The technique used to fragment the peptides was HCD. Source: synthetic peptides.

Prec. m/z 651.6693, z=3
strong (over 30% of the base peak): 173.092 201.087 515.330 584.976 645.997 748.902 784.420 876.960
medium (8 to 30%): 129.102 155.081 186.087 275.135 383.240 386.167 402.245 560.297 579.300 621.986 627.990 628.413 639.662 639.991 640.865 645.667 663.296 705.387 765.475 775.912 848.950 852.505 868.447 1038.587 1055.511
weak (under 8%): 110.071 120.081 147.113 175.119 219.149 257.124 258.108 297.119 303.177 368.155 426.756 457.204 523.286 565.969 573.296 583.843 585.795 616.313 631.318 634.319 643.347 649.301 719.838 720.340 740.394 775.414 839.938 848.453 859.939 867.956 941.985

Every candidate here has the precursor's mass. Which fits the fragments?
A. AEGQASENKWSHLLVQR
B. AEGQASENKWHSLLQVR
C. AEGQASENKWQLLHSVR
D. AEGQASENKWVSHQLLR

A - AEGQASENKWSHLLVQR. A count of matched b and y ions gives 23 for A, 20 for B, 15 for C and 15 for D.

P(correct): 0.99
Labelled peaks:
110.071: Imm-H
173.092: a2+
175.119: y1+
186.087: GQ internal
201.087: b2+
257.124: GQA internal
258.108: b3+
303.177: y2+
368.155: b4-H2O+
383.240: y6++
386.167: b4+
402.245: y3+
426.756: y7++
457.204: b5+
515.330: y4+
565.969: y14+++
583.843: y9++
584.976: y15+++
627.990: y16+++
628.413: y5+
640.865: y10++
645.667: precursor-H2O+++
645.997: precursor-NH3+++
663.296: b12++
705.387: y11++
719.838: b13++
720.340: b13++ iso1
740.394: y12-NH3++
748.902: y12++
765.475: y6+
775.414: y13-H2O++
775.912: y13-NH3++
784.420: y13++
839.938: y14-NH3++
848.453: y14++
848.950: y14++ iso1
852.505: y7+
867.956: y15-H2O++
868.447: y15-NH3++
876.960: y15++
1038.587: y8+